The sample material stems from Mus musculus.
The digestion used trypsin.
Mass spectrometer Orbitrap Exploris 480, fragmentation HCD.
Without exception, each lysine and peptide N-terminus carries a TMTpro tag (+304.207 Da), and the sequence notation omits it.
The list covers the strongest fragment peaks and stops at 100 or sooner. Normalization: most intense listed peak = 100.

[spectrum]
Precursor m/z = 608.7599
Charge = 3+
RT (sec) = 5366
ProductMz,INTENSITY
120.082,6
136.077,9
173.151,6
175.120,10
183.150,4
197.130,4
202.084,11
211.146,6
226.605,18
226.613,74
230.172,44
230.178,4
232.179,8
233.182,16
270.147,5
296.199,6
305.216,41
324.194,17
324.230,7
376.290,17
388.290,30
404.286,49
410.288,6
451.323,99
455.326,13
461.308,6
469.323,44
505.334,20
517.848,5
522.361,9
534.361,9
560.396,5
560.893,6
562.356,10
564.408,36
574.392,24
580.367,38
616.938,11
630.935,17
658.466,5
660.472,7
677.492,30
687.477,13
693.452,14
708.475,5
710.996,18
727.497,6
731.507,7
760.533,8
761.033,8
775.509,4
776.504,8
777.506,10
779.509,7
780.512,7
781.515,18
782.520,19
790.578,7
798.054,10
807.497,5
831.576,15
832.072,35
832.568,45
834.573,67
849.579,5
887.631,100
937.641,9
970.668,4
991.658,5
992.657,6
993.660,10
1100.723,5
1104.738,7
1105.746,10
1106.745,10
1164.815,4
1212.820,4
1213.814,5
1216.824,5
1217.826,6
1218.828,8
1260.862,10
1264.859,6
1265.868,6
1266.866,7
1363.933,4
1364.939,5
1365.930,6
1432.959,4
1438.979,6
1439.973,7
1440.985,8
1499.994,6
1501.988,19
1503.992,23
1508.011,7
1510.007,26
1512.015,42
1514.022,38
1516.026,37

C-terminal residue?
Lysine, K.

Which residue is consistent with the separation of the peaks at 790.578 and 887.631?
Gap 97.053: proline (P), residue mass 97.053.

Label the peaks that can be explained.
ion	m/z
whole tag	305.216
internal PLL	324.230
a(1)	376.290
b(1)	404.286
y(1)	451.323
b(3)²⁺	469.323
b(2)	505.334
b(4)²⁺	517.848
y(2)	564.408
b(5)²⁺	574.392
b(6)²⁺	630.935
y(6)²⁺	660.472
y(3)	677.492
b(7)²⁺	687.477
y(7)²⁺	710.996
y(4)	790.578
y(5)	887.631
b(3)	937.641
b(6)	1260.862

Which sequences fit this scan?
VTKPLLLK
Est. probability: 99%
Next best: none